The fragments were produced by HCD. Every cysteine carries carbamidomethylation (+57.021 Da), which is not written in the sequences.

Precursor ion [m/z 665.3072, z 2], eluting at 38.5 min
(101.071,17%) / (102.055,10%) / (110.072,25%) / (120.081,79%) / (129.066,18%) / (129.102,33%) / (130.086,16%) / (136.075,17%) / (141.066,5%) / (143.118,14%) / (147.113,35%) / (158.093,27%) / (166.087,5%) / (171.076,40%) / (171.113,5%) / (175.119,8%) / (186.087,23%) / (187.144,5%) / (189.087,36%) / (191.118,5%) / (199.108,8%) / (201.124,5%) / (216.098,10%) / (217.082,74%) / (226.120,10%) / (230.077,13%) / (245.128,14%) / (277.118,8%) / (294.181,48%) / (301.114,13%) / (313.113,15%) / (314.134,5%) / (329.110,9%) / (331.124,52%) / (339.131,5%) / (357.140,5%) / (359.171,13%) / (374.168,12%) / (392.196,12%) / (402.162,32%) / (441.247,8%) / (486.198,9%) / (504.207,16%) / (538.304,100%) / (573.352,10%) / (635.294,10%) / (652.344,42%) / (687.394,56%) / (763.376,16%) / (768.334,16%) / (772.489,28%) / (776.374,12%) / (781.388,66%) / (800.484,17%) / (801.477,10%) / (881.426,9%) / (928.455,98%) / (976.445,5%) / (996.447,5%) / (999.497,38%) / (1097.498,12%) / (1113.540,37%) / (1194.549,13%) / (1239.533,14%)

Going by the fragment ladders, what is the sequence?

The precursor, m/z 665.3072 with charge state 2+, has neutral mass 1328.600 Da.

y ions in order from the C-terminus, measured from water plus a proton (19.018):
y1 147.113: +128.095 = K
y2 294.181: +147.068 = F
y3 441.247: +147.066 = F
y4 538.304: +97.057 = P
y5 652.344: +114.040 = N
y6 781.388: +129.044 = E
y7 928.455: +147.067 = F
y8 999.497: +71.042 = A
y9 1113.540: +114.043 = N
Last y ion to whole peptide (MH+): 216.07 = possibly D + T, or E + S

Starting from a proton (1.007), the b series reads from the N-terminus:
b2 217.082: +216.075 = possibly D + T, or E + S
b3 331.124: +114.042 = N
b4 402.162: +71.038 = A

Reading, N- to C-terminus: [gap 216.075]NAFENPFFK (unresolved stretches are given as masses).

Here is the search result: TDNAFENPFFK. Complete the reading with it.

The gap of 216.075 is TD, calculated 216.075.
Peptide mass: 1328.604 Da (calculated).

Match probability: 99%
Assignments: y4 (538.304), y7 (928.455), imm. F (120.081), b2 (217.082), y6 (781.388), b3 (331.124), y2 (294.181), y5 (652.344), y8 (999.497), y9 (1113.540), a2 (189.087), y1 (147.113), y1-H2O (129.102), b4 (402.162), int(NA-CO) (158.093), int(NA) (186.087), y1-NH3 (130.086), y6-H2O (763.376), b3-H2O (313.113), int(PF) (245.128), int(NPF) (359.171), int(DN) (230.077), int(DNA) (301.114), a4 (374.168), int(PFF) (392.196), imm. E (102.055), y3 (441.247), int(FE) (277.118)